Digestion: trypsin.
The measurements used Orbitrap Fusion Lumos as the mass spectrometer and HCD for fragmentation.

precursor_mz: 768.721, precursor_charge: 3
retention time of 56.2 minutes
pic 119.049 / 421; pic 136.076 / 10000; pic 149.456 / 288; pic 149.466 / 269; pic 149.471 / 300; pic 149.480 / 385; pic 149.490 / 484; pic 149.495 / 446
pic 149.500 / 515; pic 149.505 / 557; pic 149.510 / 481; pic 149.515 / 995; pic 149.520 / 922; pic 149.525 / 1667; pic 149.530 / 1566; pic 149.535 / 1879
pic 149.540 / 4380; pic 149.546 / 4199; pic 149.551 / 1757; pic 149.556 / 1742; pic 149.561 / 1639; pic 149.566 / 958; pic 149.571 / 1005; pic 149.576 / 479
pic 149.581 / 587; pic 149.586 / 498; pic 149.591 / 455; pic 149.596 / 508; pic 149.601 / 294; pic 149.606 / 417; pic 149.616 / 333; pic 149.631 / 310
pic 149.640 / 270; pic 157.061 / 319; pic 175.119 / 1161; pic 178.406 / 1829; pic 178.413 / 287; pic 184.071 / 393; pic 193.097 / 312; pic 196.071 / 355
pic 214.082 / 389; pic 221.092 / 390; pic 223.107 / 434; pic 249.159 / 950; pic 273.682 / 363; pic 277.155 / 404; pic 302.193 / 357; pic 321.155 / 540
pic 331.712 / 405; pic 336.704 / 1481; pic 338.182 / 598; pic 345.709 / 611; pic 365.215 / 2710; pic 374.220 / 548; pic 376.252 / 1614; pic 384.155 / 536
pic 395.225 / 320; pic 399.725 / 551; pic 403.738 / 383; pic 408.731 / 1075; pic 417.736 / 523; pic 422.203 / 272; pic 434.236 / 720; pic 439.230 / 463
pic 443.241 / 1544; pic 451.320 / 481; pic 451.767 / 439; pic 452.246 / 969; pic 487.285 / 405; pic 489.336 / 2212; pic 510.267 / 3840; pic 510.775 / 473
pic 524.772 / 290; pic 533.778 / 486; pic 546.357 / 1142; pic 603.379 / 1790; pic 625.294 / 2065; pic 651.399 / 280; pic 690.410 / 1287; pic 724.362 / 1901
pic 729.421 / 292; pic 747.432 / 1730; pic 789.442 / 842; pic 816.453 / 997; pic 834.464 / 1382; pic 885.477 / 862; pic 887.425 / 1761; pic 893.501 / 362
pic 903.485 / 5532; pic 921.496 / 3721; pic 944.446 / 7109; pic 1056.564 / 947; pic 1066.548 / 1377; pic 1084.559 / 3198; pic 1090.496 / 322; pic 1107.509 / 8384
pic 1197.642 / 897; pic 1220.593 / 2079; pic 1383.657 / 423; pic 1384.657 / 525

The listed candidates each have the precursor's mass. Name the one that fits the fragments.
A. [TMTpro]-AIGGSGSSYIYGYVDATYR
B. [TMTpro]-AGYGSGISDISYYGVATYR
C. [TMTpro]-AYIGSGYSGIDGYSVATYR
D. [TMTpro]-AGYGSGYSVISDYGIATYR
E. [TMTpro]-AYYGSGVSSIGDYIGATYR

Candidate A. The number of matched b and y ions is 21 for A, 5 for B, 5 for C, 5 for D and 5 for E.

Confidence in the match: almost certain
Identified fragments: immonium Y 136.076 | y1 175.119 | YG-CO internal 193.097 | YG internal 221.092 | YI-CO internal 249.159 | YI internal 277.155 | y2-NH3 321.155 | y2 338.182 | b1 376.252 | YGY internal 384.155 | y3-NH3 422.203 | y3 439.230 | b2 489.336 | y4 510.267 | b3 546.357 | b4 603.379 | y5 625.294 | b5 690.410 | y6 724.362 | b6-H2O 729.421 | b6 747.432 | b7-H2O 816.453 | b7 834.464 | y7 887.425 | a8 893.501 | b8-H2O 903.485 | b8 921.496 | y8 944.446 | a9 1056.564 | b9-H2O 1066.548 | b9 1084.559 | y9 1107.509 | b10 1197.642 | y10 1220.593 | y11 1383.657 | y11 iso1 1384.657